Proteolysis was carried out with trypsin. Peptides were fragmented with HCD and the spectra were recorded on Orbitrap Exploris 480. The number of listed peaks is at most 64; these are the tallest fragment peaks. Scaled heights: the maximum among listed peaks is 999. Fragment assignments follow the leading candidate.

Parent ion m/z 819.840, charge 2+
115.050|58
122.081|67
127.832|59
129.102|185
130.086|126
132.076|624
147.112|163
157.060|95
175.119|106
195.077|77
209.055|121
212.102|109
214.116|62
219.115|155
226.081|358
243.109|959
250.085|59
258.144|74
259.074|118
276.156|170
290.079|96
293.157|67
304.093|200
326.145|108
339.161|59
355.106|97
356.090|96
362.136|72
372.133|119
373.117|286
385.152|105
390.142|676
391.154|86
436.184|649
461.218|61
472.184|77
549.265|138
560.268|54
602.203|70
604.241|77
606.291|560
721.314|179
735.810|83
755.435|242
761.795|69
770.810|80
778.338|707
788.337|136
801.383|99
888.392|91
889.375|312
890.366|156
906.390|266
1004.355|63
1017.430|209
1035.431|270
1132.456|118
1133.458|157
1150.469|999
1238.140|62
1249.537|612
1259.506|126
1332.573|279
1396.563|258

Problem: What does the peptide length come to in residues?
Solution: Peptide length = 14 residues.

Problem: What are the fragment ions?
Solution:
* 147.112 = y1
* 276.156 = y2
* 436.184 = y3
* 549.265 = y4
* 606.291 = y5
* 721.314 = y6
* 778.338 = y7
* 906.390 = y8
* 1035.431 = y9
* 1150.469 = y10
* 1249.537 = y11
* 1396.563 = y12
* 243.109 = b2
* 390.142 = b3
* 604.241 = b5
* 129.102 = y1-H2O
* 130.086 = y1-NH3
* 258.144 = y2-H2O
* 888.392 = y8-H2O
* 889.375 = y8-NH3
* 1017.430 = y9-H2O
* 1132.456 = y10-H2O
* 1332.573 = y12-CH4SO
* 226.081 = b2-NH3
* 326.145 = b3-CH4SO
* 372.133 = b3-H2O
* 373.117 = b3-NH3
* 472.184 = b4-NH3
* 290.079 = C[+57.0215]E internal
* 362.136 = M[+15.9949]VD internal
* 1133.458 = y10-H2O 13C

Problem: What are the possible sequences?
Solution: NQM[+15.9949]VDEQGDGLC[+57.0215]EK
Probability correct: 99%

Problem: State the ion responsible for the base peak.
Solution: The peak at m/z 1150.469 comes from y10, that is, the last 10 residues (DEQGDGLCEK), charge 1+.

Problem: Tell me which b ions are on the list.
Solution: b2, b3 and b5.